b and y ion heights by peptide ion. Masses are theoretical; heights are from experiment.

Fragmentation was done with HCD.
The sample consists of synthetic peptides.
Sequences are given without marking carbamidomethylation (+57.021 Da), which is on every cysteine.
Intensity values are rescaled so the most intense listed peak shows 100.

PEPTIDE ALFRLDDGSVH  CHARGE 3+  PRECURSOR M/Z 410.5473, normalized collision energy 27
156.077 = 46 y1
185.128 = 9 b2
255.145 = 4 y2
399.199 = 6 y4
449.723 = 4 y8²⁺
523.257 = 100 y9²⁺
579.799 = 17 y10²⁺
629.253 = 1 y6
742.337 = 2 y7

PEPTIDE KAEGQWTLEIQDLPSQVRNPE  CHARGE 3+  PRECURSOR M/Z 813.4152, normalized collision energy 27
245.113 = 17 y2
463.738 = 43 y8²⁺
514.262 = 7 b5
515.257 = 13 y4
520.280 = 3 y9²⁺
522.261 = 10 b9²⁺
578.803 = 3 b10²⁺
614.326 = 10 y5
700.341 = 23 b6
742.384 = 7 y6
756.888 = 3 b13²⁺
801.389 = 7 b7
829.416 = 13 y7
914.473 = 10 b8
926.469 = 100 y8
1039.553 = 7 y9
1040.545 = 7 b18²⁺
1043.516 = 23 b9
1097.566 = 13 b19²⁺
1154.580 = 10 y10
1155.572 = 20 y20²⁺
1156.600 = 13 b10
1399.685 = 3 b12

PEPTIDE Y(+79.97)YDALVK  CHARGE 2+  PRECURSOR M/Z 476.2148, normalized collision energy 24
147.113 = 41 y1
246.181 = 27 y2
354.700 = 2 y6²⁺
359.265 = 13 y3
407.100 = 27 b2
430.302 = 19 y4
522.127 = 10 b3
545.329 = 100 y5
593.164 = 13 b4
706.248 = 12 b5
708.393 = 27 y6
805.317 = 7 b6

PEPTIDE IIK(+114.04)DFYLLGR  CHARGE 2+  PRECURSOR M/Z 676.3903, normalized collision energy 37
175.119 = 9 y1
227.175 = 6 b2
232.140 = 20 y2
345.224 = 17 y3
458.309 = 20 y4
469.313 = 6 b3
563.306 = 6 y8²⁺
619.848 = 4 y9²⁺
621.372 = 28 y5
768.440 = 70 y6
883.467 = 100 y7
894.472 = 5 b6
1125.605 = 91 y8
1238.689 = 10 y9

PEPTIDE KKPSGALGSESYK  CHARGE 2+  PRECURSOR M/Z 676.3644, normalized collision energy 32
147.113 = 7 y1
257.197 = 20 b2
310.176 = 3 y2
397.208 = 4 y3
526.251 = 2 y4
548.269 = 27 y11²⁺
603.312 = 4 b12²⁺
612.317 = 21 y12²⁺
613.283 = 4 y5
670.304 = 14 y6
783.388 = 8 y7
854.425 = 3 y8
911.447 = 11 y9
998.479 = 16 y10
1042.553 = 2 b11
1095.532 = 100 y11
1205.616 = 2 b12
1223.627 = 3 y12

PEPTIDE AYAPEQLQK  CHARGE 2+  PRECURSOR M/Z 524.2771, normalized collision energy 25
147.113 = 4 y1
235.108 = 77 b2
275.171 = 2 y2
306.145 = 27 b3
371.708 = 52 y6²⁺
388.255 = 2 y3
407.227 = 47 y7²⁺
488.759 = 2 y8²⁺
516.314 = 3 y4
645.357 = 5 y5
742.409 = 100 y6
813.446 = 58 y7
901.441 = 1 b8
976.510 = 1 y8

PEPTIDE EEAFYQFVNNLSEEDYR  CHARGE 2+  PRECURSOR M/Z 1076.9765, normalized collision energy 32
175.119 = 13 y1
259.092 = 20 b2
330.130 = 47 b3
338.182 = 85 y2
453.209 = 8 y3
477.198 = 17 b4
582.252 = 17 y4
711.294 = 17 y5
768.320 = 14 b6
798.326 = 68 y6
911.411 = 21 y7
915.388 = 5 b7
1025.453 = 36 y8
1139.496 = 100 y9
1238.565 = 84 y10
1385.633 = 83 y11
1513.692 = 36 y12
1676.755 = 17 y13

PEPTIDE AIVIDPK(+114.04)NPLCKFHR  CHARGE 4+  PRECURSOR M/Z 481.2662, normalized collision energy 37
175.119 = 36 y1
185.128 = 52 b2
284.197 = 12 b3
294.174 = 4 y4²⁺
312.178 = 20 y2
319.841 = 2 y7³⁺
374.190 = 8 y5²⁺
397.281 = 1 b4
426.253 = 4 b7²⁺
430.732 = 6 y6²⁺
459.246 = 41 y3
470.919 = 25 y10³⁺
479.258 = 29 y7²⁺
536.279 = 17 y8²⁺
587.341 = 31 y4
588.343 = 8 b10²⁺
657.348 = 15 y9²⁺
705.875 = 100 y10²⁺
747.372 = 66 y5
763.388 = 16 y11²⁺
860.456 = 14 y6
957.509 = 90 y7
1071.552 = 51 y8
1313.690 = 5 y9
1410.742 = 2 y10

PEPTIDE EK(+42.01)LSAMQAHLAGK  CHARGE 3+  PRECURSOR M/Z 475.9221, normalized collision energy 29
147.113 = 51 y1
204.134 = 20 y2
275.171 = 32 y3
300.155 = 36 b2
388.255 = 15 y4
428.229 = 46 y8²⁺
463.747 = 42 y9²⁺
507.263 = 100 y10²⁺
525.314 = 27 y5
563.805 = 67 y11²⁺
576.298 = 7 b10²⁺
596.352 = 51 y6
724.410 = 55 y7
855.451 = 35 y8
926.488 = 17 y9
1013.520 = 9 y10

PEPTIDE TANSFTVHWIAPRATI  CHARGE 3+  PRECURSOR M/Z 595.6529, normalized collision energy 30
132.102 = 3 y1
173.092 = 70 b2
233.150 = 2 y2
287.135 = 6 b3
374.167 = 4 b4
460.288 = 2 y4
464.274 = 1 y8²⁺
532.804 = 36 y9²⁺
557.341 = 35 y5
582.338 = 6 y10²⁺
628.378 = 47 y6
632.862 = 15 y11²⁺
706.396 = 24 y12²⁺
741.462 = 40 y7
749.912 = 36 y13²⁺
806.933 = 100 y14²⁺
842.452 = 15 y15²⁺
927.541 = 36 y8
1064.600 = 22 y9
1163.668 = 4 y10
1264.716 = 4 y11

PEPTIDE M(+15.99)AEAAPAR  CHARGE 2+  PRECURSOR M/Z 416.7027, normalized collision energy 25
175.119 = 4 y1
219.080 = 57 b2
343.209 = 54 y3
348.122 = 36 b3
414.246 = 40 y4
419.159 = 3 b4
485.283 = 86 y5
490.197 = 3 b5
614.326 = 100 y6
685.363 = 21 y7

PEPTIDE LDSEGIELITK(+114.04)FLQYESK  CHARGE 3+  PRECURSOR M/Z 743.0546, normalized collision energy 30
147.113 = 11 y1
229.118 = 100 b2
234.145 = 40 y2
316.150 = 23 b3
363.187 = 25 y3
445.193 = 8 b4
502.214 = 11 b5
526.251 = 55 y4
578.803 = 15 y8²⁺
615.298 = 7 b6
629.327 = 53 y9²⁺
654.309 = 54 y5
685.869 = 20 y10²⁺
742.411 = 21 y11²⁺
744.341 = 22 b7
767.393 = 56 y6
806.933 = 19 y12²⁺
857.425 = 22 b8
863.475 = 8 y13²⁺
891.985 = 41 y14²⁺
914.462 = 79 y7
956.507 = 11 y15²⁺
970.509 = 6 b9
1000.023 = 57 y16²⁺
1057.536 = 34 y17²⁺
1156.600 = 30 y8
1257.647 = 69 y9
1370.731 = 30 y10
1483.816 = 12 y11
1612.858 = 10 y12

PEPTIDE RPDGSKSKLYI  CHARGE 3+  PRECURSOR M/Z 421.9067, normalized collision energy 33
132.102 = 78 y1
254.161 = 24 b2
295.165 = 39 y2
321.172 = 3 b6²⁺
364.688 = 7 b7²⁺
369.188 = 100 b3
408.249 = 3 y3
426.210 = 49 b4
428.735 = 75 b8²⁺
448.266 = 7 y8²⁺
485.277 = 68 b9²⁺
513.242 = 58 b5
536.344 = 6 y4
554.306 = 3 y10²⁺
566.809 = 38 b10²⁺
623.376 = 20 y5
641.337 = 35 b6
728.369 = 18 b7
751.471 = 6 y6
856.464 = 17 b8
969.548 = 2 b9